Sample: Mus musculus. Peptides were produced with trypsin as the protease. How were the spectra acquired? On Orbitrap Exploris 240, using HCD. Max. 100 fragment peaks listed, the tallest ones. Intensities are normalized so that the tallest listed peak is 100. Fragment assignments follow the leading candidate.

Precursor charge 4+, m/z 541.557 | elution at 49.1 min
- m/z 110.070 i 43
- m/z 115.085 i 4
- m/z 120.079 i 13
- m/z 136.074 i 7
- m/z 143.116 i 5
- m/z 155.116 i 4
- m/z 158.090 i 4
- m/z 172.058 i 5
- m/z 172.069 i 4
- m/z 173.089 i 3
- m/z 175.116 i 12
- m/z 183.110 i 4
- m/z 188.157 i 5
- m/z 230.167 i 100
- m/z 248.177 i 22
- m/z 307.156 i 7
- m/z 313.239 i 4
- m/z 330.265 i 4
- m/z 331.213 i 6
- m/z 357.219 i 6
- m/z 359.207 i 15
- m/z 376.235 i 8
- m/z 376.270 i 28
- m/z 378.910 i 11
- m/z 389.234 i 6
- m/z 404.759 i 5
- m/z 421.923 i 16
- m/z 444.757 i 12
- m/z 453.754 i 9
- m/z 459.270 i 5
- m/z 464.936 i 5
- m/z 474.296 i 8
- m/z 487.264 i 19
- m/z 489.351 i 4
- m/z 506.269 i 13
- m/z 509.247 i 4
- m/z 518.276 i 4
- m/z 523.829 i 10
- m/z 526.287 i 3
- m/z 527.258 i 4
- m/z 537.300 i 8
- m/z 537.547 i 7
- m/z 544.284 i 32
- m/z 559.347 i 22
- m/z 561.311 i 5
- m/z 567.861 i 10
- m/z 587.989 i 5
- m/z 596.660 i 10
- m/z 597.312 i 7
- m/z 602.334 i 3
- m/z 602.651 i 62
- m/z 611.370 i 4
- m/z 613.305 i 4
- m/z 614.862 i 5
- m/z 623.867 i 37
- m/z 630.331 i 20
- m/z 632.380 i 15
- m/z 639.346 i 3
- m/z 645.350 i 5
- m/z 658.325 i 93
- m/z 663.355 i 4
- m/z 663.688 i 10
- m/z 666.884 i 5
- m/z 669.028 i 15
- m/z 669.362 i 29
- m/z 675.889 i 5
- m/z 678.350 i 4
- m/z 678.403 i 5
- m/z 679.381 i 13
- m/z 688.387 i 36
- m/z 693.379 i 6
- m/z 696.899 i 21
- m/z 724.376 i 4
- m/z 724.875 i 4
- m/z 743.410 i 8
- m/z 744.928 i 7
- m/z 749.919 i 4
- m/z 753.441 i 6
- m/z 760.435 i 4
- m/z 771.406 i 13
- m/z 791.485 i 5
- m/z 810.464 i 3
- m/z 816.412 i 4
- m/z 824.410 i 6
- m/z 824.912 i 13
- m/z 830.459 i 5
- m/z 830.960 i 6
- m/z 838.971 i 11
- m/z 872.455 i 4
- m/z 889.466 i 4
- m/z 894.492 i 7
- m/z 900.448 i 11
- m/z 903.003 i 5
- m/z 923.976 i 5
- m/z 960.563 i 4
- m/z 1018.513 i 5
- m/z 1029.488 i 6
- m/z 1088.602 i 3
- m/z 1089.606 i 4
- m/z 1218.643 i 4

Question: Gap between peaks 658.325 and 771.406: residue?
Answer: Here the gap is 113.081, a match for leucine or isoleucine (L/I) with its residue mass of 113.084.

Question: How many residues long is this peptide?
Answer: 14 amino acid residues.

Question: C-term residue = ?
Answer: K = lysine.

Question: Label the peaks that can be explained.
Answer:
mz,ion
376.270,y1 +K(+229.16)
404.759,y4++ +LYR
567.861,y7++ +AVR
378.910,y7+++
632.380,y8++ +E
421.923,y8+++
696.899,y9++ +E
464.936,y9+++
753.441,y10++ +I
810.464,y11++ +N
838.971,y12++ +G
903.003,y13++ +Q
602.334,y13+++
359.207,b1 +(+229.16)-E
487.264,b2 +Q
544.284,b3 +G
658.325,b4 +N
771.406,b5 +I
900.448,b6 +E
1029.488,b7 +E
678.350,b10++ +AVR
678.403,y3-NH3
791.485,y4-NH3
474.296,y5-NH3++
523.829,y6-NH3++
559.347,y7-NH3++
623.867,y8-NH3++
688.387,y9-NH3++
744.928,y10-NH3++
830.459,y12-NH3++
894.492,y13-NH3++
527.258,b3-NH3
331.213,a1
459.270,a2
630.331,a4
743.410,a5
872.455,a6
537.300,precursor-NH3++++
172.069,GN internal
136.074,imm(Y)
230.167,tag ion
537.547,precursor-NH3++++ iso1
830.960,y12-NH3++ iso1

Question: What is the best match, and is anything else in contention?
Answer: (+229.16)-EQGNIEEAVRLYRK(+229.16)
Match probability: 99%

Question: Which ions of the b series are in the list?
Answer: b1, b2, b3, b4, b5, b6, b7 and b10.

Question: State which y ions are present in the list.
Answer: y1, y4, y7, y8, y9, y10, y11, y12 and y13.

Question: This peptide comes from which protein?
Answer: UDP-N-acetylglucosamine--peptide N-acetylglucosaminyltransferase 110 kDa subunit (Ogt, Q8CGY8), residues 339 to 352.